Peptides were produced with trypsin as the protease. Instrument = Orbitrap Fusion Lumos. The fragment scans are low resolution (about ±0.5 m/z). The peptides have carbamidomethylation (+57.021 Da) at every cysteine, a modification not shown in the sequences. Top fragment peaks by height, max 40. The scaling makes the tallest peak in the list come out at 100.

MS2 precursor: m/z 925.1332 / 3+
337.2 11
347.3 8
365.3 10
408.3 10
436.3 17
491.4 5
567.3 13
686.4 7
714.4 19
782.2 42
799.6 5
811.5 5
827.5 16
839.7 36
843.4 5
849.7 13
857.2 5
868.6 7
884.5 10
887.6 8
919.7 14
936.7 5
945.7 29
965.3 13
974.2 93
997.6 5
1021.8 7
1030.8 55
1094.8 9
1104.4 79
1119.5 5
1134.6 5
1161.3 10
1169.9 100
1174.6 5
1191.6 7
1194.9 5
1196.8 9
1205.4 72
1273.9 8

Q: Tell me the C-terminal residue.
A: That is arginine (R).

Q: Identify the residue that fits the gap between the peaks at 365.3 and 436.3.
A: Observed 71.0, residue mass 71.0, matched to alanine (A).

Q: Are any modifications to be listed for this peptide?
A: No reportable modification.

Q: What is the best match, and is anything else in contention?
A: LGGHAMFLGPDDIQLGHGEPLRDTAR
Conf.: confident, 99%

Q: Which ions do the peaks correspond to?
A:
m/z 1169.9: y21^2
m/z 974.2: y18^2
m/z 1104.4: y20^2
m/z 1205.4: y22^2
m/z 1030.8: y19^2
m/z 782.2: y14^2
m/z 839.7: y15^2
m/z 945.7: y17^2
m/z 714.4: b7
m/z 436.3: b5
m/z 827.5: b8
m/z 965.3: y18-H2O^2 or b19-NH3^2
m/z 849.7: y23^3
m/z 567.3: b6
m/z 337.2: a4
m/z 884.5: b9
m/z 408.3: a5
m/z 365.3: b4
m/z 887.6: y25^3
m/z 1273.9: y23^2
m/z 1191.6: y11-NH3
m/z 686.4: a7
m/z 868.6: y24^3
m/z 997.6: y9-NH3
m/z 936.7: y17-H2O^2
m/z 491.4: b10^2
m/z 1134.6: y10-NH3
m/z 811.5: y7-NH3

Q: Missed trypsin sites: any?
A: Yes: after R22 (1 in all).

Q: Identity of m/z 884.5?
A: Peak at m/z 884.5, assigned b9: the first 9 residues (LGGHAMFLG), charge 1+.